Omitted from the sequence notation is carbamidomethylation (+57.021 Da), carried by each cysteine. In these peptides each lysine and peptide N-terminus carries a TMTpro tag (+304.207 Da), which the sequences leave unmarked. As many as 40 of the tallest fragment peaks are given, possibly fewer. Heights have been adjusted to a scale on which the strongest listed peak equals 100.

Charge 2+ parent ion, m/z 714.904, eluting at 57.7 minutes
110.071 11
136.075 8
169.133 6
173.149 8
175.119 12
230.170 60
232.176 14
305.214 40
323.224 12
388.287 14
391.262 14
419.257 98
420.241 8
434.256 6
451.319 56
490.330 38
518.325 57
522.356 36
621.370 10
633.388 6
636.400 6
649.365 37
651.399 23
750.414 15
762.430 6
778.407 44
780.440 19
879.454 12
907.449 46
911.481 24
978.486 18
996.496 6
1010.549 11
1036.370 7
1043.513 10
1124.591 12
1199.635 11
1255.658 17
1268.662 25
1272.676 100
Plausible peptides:
1) NVMEEAK - 99%
Elemental formula: C49[13C]14H107N11[15N]4O19S
Neutral mass: 1427.793 Da
Fragment assignments: 451.319: y1, 522.356: y2, 651.399: y3, 780.440: y4, 911.481: y5, 1010.549: y6, 419.257: b1, 518.325: b2, 649.365: b3, 778.407: b4, 907.449: b5, 978.486: b6, 633.388: y3-H2O, 762.430: y4-H2O, 391.262: a1, 490.330: a2, 621.370: a3, 750.414: a4, 879.454: a5, 305.214: intact tag

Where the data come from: Taxon: Mus musculus. Sample details: material: chondrocytes; extract: total protein (unenriched); fraction: 12. Digest: trypsin. Mass spectrometer used: Orbitrap Fusion Lumos.